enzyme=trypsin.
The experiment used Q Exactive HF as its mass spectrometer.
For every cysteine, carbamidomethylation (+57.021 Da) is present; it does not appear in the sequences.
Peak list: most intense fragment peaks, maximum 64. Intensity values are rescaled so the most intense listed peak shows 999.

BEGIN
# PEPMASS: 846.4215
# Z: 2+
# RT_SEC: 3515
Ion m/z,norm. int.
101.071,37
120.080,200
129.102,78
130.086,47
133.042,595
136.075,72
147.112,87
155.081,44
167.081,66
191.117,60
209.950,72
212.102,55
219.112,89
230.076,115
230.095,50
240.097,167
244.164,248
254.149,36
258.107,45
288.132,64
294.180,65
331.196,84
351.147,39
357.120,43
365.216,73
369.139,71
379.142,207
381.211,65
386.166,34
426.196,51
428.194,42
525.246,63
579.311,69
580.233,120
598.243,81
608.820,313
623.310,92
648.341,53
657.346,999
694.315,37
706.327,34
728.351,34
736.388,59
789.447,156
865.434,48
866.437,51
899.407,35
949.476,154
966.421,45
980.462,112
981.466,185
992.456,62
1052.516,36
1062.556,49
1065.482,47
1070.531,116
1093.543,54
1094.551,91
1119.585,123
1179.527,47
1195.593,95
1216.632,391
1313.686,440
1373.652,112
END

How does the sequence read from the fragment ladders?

With a charge of 2+, the precursor at m/z 846.4215 amounts to 1690.828 Da as a neutral molecule.

Start at 19.018 (water plus a proton) and follow the y series from the C-terminus:
y1 147.112: +128.094 = K
y2 244.164: +97.052 = P
y3 331.196: +87.032 = S
y5 579.311: +248.115 = a gap that fits F + T (order open)
y7 789.447: +210.136 = a gap that fits L/I + P (order open)
y8 949.476: +160.029 = C(+57.02)
y9 1062.556: +113.080 = L/I
y10 1119.585: +57.029 = G
y11 1216.632: +97.047 = P
y12 1313.686: +97.054 = P
What remains between the final y ion and the whole peptide (MH+)? 378.15 = a gap (residues unknown)

b-ion series, N-terminus onward, starting at 1.007 (a proton):
b2 219.112: +218.105 = a gap that fits A + F (order open)
b3 379.142: +160.030 = C(+57.02)

Reading, N- to C-terminus: [gap 218.105]CPPGLC[gap 210.136][gap 248.115]SPK (unresolved stretches are given as masses). Leu and Ile weigh the same, so both are written L.

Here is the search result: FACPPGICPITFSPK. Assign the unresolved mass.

218.105 Da is FA, whose residues add up to 218.106.
210.136 Da is PI, whose residues add up to 210.137.
248.115 Da is TF, whose residues add up to 248.116.
The peptide's calculated mass is 1690.821 Da.

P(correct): 99%
Ions assigned: F immonium 120.08, y1-H2O 129.10, y1-NH3 130.09, C(cam) immonium 133.04, y1 147.11, internal PG 155.08, a2 191.12, b2 219.11, y2 244.16, y3 331.20, a3 351.15, internal PPGI 365.22, b3 379.14, internal PGIC 428.19, internal PPGIC 525.25, y5 579.31, y11²⁺ 608.82, y12-H2O²⁺ 648.34, y12²⁺ 657.35, y13-H2O²⁺ 728.35, y7 789.45, y8 949.48, y9 1062.56, y10 1119.59, y11 1216.63, y12 1313.69